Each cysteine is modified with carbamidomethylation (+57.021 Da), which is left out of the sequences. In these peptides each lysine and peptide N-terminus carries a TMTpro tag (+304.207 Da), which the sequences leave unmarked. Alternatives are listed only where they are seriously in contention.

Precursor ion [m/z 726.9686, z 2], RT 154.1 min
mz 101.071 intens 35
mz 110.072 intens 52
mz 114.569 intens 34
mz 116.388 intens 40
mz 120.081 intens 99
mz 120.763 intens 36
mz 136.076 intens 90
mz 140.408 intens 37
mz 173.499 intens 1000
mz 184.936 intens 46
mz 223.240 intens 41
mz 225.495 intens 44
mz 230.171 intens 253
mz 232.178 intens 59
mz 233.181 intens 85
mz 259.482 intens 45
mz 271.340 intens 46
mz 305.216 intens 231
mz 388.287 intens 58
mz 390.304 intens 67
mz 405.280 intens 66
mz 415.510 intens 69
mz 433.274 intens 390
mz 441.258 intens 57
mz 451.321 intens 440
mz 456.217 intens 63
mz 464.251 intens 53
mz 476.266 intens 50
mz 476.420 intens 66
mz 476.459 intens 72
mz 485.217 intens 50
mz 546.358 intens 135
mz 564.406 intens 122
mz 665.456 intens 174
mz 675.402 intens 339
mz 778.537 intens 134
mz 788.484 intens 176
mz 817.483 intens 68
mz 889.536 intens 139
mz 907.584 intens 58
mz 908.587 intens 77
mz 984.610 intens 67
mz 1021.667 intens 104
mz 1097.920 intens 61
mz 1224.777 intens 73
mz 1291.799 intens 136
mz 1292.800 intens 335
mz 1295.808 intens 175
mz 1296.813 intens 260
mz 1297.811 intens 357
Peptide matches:
* QLELTLK [high, 99%]
Error: +1.2 ppm | Cleavages seen: 6 of 6 | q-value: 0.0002 | Measured neutral mass: 1451.923 Da | Residues whose order the peaks leave open: none
Explained peaks:
451.321: y1 +K
564.406: y2 +L
665.456: y3 +T
778.537: y4 +L
907.584: y5 +E
433.274: b1 +Q
546.358: b2 +L
675.402: b3 +E
788.484: b4 +L
889.536: b5 +T
984.610: b6-18
405.280: a1
101.071: immonium Q
305.216: whole tag

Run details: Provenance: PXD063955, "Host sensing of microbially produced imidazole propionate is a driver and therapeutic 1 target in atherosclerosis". The sample comes from Mus musculus. Digestion was done with trypsin. Mass spectrometer: Orbitrap Fusion. Fragmentation method: HCD.